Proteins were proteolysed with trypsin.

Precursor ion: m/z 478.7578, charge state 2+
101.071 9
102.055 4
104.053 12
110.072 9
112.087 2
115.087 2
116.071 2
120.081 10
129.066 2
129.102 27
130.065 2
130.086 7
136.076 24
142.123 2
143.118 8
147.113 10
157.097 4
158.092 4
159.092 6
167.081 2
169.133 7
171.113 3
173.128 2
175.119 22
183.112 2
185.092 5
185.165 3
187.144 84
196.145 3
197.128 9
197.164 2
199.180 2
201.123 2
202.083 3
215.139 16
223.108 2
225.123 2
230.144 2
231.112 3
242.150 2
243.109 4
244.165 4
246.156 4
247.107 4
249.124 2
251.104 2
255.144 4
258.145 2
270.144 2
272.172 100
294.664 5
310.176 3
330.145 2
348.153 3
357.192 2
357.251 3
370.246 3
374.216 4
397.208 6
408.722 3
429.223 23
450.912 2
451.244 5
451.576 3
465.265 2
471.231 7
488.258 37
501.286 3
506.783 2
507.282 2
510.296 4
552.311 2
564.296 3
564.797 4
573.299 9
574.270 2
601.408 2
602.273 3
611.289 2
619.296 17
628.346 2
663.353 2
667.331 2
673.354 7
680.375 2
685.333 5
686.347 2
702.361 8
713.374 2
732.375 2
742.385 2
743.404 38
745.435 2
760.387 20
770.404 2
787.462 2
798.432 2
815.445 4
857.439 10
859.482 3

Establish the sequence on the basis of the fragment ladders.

Precursor at m/z 478.7578 and 2+, hence neutral mass 955.501 Da.

y series, reading in from the C-terminus, initial value water plus a proton (19.018):
y1 147.113: +128.095 = K
y2 310.176: +163.063 = Y
y3 397.208: +87.032 = S
y4 510.296: +113.088 = L/I
y5 673.354: +163.058 = Y
y6 760.387: +87.033 = S
y7 857.439: +97.052 = P
Gap between the last y ion and the whole peptide (MH+): 99.07 = V

The matched peptide is VPSYLSYK, calculated mass 955.501 Da. These steps cannot tell L from I.

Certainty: confident
Peak assignments:
- y1-H2O, 129.10
- y1-NH3, 130.09
- Imm-Y, 136.08
- y1, 147.11
- a2, 169.13
- b2, 197.13
- y2, 310.18
- y3, 397.21
- y7²⁺, 429.22
- y4, 510.30
- y5, 673.35
- y6, 760.39
- y7, 857.44
Another precursor seems to contribute: KIQMSNLMNQAR/3 at m/z 478.58, with y1 175.12, y2 246.16, b3 370.25, y3 374.22, y4 488.26, b4 501.29, y5 619.30, b6 702.36, b7 815.45